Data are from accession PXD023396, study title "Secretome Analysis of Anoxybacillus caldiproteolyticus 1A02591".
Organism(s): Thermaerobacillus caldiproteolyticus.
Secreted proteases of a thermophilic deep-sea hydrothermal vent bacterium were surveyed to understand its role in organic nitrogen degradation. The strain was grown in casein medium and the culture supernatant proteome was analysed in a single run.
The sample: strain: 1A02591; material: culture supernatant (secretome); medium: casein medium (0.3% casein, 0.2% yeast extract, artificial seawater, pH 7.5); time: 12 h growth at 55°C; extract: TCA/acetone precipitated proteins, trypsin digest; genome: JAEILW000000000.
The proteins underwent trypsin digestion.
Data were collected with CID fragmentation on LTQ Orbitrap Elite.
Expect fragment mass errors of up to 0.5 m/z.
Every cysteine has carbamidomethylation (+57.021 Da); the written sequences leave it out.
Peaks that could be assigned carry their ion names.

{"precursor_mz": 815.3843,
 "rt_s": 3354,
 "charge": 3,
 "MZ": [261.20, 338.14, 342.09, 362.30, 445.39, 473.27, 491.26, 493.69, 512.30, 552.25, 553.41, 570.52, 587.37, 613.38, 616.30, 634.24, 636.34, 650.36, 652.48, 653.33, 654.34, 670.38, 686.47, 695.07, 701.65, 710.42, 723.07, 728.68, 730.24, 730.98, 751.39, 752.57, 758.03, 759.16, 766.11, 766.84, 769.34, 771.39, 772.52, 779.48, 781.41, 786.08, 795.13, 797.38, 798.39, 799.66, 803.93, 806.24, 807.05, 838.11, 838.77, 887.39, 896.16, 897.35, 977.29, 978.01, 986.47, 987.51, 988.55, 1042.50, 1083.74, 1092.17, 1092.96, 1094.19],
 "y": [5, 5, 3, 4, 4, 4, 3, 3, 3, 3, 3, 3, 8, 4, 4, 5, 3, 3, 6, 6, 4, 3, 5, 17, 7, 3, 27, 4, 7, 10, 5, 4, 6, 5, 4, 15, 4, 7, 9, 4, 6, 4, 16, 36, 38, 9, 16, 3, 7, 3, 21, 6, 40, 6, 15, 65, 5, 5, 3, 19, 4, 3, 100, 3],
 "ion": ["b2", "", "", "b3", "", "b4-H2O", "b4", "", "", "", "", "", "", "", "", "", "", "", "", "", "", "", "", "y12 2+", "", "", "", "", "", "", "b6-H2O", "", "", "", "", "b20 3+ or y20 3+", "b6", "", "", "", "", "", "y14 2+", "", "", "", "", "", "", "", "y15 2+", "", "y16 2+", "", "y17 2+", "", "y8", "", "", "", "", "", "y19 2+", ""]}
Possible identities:
- FLTEYDSEAPAAYPHVHHMTK (99%)
PTMs: none
Precursor mass error: +1.8 ppm
Matched intensity: 38%
Protein's organism: Thermaerobacillus caldiproteolyticus
Precursor neutral mass: 2443.131 Da